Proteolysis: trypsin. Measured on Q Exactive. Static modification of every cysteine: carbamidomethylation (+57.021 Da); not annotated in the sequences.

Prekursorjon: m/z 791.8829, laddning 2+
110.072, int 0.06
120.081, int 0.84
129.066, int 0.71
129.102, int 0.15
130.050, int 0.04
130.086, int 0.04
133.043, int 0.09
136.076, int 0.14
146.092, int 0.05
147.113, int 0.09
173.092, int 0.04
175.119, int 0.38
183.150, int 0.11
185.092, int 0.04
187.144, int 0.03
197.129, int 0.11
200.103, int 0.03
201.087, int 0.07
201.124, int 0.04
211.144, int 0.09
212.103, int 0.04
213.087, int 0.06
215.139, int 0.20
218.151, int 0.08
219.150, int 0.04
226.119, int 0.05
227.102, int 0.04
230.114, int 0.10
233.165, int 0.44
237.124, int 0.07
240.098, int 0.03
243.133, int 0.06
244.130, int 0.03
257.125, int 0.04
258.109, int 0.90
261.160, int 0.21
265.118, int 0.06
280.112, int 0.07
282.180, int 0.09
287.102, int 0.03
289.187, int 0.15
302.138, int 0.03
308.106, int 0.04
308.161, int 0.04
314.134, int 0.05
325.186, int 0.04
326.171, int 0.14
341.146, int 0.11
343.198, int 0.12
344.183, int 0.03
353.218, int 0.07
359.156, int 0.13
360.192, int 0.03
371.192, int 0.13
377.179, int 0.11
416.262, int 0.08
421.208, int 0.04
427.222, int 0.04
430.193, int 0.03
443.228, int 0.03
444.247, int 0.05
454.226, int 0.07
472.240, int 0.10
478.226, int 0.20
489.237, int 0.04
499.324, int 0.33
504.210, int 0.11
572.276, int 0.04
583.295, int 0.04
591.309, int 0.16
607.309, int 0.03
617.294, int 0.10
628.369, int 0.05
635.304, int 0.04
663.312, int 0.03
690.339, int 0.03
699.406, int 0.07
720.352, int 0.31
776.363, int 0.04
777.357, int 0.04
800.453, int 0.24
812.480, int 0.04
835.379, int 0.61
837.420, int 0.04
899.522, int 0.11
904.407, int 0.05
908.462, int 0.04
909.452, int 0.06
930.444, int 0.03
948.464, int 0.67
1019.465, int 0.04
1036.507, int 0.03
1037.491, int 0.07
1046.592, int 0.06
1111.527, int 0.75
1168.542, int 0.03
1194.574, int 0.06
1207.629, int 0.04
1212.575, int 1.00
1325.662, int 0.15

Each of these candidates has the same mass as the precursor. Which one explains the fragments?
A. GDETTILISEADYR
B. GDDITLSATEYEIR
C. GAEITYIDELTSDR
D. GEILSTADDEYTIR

C - GAEITYIDELTSDR. Counting the matched b and y ions gives 1 for A, 1 for B, 15 for C and 1 for D.

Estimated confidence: 0.99
Annotated peaks: 129.066: b2+, 136.076: immonium Y, 173.092: internal AE-CO, 175.119: y1+, 187.144: internal IT-CO, 197.129: internal IT-H2O, 201.087: internal AE, 215.139: internal IT, 230.114: a3+, 237.124: internal TY-CO, 240.098: b3-H2O+, 243.133: internal EI, 258.109: b3+, 265.118: internal TY, 326.171: internal EIT-H2O, 343.198: a4+, 344.183: internal EIT, 371.192: b4+, 377.179: y3+, 444.247: a5+, 454.226: b5-H2O+, 472.240: b5+, 478.226: y4+, 591.309: y5+, 607.309: a6+, 617.294: b6-H2O+, 635.304: b6+, 720.352: y6+, 835.379: y7+, 948.464: y8+, 1111.527: y9+, 1194.574: y10-H2O+, 1212.575: y10+, 1325.662: y11+